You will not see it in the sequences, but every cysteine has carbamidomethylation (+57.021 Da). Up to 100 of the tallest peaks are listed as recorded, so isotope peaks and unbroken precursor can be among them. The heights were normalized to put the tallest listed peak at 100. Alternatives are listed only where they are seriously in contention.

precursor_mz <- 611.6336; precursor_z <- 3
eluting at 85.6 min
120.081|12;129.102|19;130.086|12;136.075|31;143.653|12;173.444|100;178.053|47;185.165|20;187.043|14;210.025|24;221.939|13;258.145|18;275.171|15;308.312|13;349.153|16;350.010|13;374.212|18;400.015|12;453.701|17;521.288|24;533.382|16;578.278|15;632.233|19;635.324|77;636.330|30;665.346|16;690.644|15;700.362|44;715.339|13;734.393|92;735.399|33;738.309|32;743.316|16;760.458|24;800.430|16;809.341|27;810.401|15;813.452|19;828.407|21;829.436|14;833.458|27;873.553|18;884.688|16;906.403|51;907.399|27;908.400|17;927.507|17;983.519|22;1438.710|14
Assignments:
| m/z | ion |
|---|---|
| 275.171 | y2 +QK |
| 578.278 | y5 +STD |
| 738.309 | y6 +C |
| 809.341 | y7 +A |
| 906.403 | y8 +P |
| 453.701 | y8^2+ |
| 927.507 | b8 |
| 129.102 | y1-H2O |
| 130.086 | y1-NH3 |
| 258.145 | y2-NH3 |
| 810.401 | b7-H2O |
| 185.165 | a2 |
| 632.233 | internal PACSTD |
| 136.075 | immonium Y |
| 907.399 | y8 isotope |
| 908.400 | y8 2nd isotope |
Candidate peptides:
* LVDLHSYVPACSTDQK: 90%
Chemical formula: C79H125N21O27S | Calculated mass: 1831.8774 Da | Share of listed intensity explained: 29% | Protein's organism: Mus musculus | Measured neutral mass: 1831.879 Da | Stretches of unproven order: L1-V8, S12-D14, Q15-K16
Likely co-fragmented peptide: KLQESNLSTVVNFQAR, 3+, precursor 612.00. Ions: y3 374.212, y5 635.324, b6 700.362, y6 734.393, b7 813.452, y7 833.458

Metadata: Organism(s): Mus musculus. Sample conditions: material: testis lysate; treatment: SLX/SLXL1 antibody immunoprecipitation. Protein cleavage by trypsin. Ions fragmented via HCD.